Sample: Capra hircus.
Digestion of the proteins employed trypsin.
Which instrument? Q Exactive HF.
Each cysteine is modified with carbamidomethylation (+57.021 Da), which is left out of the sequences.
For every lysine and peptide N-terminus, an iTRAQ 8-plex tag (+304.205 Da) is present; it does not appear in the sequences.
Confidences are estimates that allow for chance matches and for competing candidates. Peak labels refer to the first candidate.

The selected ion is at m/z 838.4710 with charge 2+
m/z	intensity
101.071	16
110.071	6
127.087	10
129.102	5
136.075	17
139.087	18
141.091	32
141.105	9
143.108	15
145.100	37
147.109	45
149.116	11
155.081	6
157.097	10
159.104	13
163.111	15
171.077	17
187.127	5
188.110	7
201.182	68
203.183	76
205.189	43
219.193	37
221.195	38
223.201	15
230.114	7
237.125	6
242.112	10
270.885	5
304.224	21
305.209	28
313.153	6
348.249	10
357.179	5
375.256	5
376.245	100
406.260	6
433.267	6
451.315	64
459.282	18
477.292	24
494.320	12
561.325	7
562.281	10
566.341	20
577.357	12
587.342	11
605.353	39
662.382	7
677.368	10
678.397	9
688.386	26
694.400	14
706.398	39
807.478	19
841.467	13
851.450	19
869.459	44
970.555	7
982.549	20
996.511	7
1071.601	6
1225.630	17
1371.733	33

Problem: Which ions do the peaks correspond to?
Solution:
451.315 y(1) +K
566.341 y(2) +D
694.400 y(3) +Q
807.478 y(4) +L
970.555 y(5) +Y
1071.601 y(6) +T
376.245 b(1) +A
477.292 b(2) +T
605.353 b(3) +Q
706.398 b(4) +T
869.459 b(5) +Y
982.549 b(6) +L
1225.630 b(8) +QD
677.368 y(3)-17
459.282 b(2)-18
587.342 b(3)-18
688.386 b(4)-18
851.450 b(5)-18
348.249 a(1)
577.357 a(3)
841.467 a(5)
230.114 internal TQ
101.071 imm(Q)
136.075 imm(Y)
305.209 cleaved tag

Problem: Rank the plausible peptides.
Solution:
  ATQTYLQDK 0.99

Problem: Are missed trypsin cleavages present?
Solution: No site was missed.

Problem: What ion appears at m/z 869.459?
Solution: The peak at m/z 869.459 is assigned to b(5), which represents the first 5 residues (ATQTY), charge 1+.